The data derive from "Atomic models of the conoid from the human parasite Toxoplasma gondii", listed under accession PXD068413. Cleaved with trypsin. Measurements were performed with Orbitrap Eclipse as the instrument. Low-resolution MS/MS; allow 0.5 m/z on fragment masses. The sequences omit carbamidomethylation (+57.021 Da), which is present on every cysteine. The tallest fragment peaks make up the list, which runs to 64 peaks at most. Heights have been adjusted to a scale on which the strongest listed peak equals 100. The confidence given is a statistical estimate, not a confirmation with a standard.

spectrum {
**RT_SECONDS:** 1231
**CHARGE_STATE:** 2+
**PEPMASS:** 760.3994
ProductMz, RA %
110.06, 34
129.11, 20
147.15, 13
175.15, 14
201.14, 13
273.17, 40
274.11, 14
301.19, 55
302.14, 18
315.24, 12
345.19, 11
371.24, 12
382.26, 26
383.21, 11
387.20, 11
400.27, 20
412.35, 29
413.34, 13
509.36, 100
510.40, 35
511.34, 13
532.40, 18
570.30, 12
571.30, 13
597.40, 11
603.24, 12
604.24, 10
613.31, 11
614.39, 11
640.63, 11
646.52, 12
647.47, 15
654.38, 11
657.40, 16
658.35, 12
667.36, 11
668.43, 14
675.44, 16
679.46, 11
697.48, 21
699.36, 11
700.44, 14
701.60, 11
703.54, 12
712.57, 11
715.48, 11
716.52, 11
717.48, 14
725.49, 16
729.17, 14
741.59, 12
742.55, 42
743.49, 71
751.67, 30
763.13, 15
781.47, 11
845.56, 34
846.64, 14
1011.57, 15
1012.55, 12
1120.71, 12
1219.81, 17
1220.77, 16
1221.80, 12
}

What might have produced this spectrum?
HYVSTSPPAAPPPAK
Conf.: firm

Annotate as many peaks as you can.
129.11 [y1-H2O], 147.15 [y1], 273.17 [a2], 301.19 [b2], 315.24 [y3], 382.26 [b3-H2O], 400.27 [b3], 412.35 [y4], 509.36 [y5], 510.40 [y5 13C], 570.30 [b5-H2O], 647.47 [a6], 657.40 [b6-H2O], 675.44 [b6], 751.67 [prec-H2O^2+], 845.56 [y9], 846.64 [y9 13C], 1011.57 [b10], 1120.71 [y12], 1219.81 [y13], 1220.77 [y13 13C]